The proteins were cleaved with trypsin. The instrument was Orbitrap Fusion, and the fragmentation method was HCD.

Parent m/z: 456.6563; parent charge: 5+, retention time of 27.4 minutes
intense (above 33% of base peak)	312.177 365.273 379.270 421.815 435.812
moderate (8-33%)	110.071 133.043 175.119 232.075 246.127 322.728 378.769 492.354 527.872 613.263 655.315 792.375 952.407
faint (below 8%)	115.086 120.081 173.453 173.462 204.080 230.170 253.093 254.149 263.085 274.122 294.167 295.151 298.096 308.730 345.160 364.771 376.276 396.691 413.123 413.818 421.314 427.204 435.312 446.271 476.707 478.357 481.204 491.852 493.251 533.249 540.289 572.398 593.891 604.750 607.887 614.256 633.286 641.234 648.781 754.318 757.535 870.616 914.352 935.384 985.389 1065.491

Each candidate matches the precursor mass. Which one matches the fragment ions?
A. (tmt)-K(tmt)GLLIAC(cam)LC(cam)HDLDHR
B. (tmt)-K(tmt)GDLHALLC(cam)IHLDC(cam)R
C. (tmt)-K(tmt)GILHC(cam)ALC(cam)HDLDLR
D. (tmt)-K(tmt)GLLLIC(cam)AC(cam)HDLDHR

A = (tmt)-K(tmt)GLLIAC(cam)LC(cam)HDLDHR. In terms of matched b and y ions, the counts are 21 for A, 2 for B, 6 for C and 16 for D.

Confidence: 99%
Peak identities: Imm-H 110.07; Imm-C(cam) 133.04; y1 175.12; int(AC(cam)-28) 204.08; cleaved tag 230.17; int(AC(cam)) 232.08; int(C(cam)L-28) 246.13; int(HD) 253.09; int(C(cam)L) 274.12; y2-18 294.17; y2-17 295.15; int(C(cam)H) 298.10; y2 312.18; b2^2 322.73; int(IAC(cam)) 345.16; b3^2 379.27; y6^2 396.69; int(C(cam)HD) 413.12; y3 427.20; b4^2 435.81; y7^2 476.71; int(HDLD) 481.20; b5^2 492.35; b6^2 527.87; y8^2 533.25; y4 540.29; y9-17^2 604.75; b7^2 607.89; y9^2 613.26; y10^2 648.78; y5 655.32; b3 757.54; y6 792.38; b4 870.62; y7-17 935.38; y7 952.41; y8 1065.49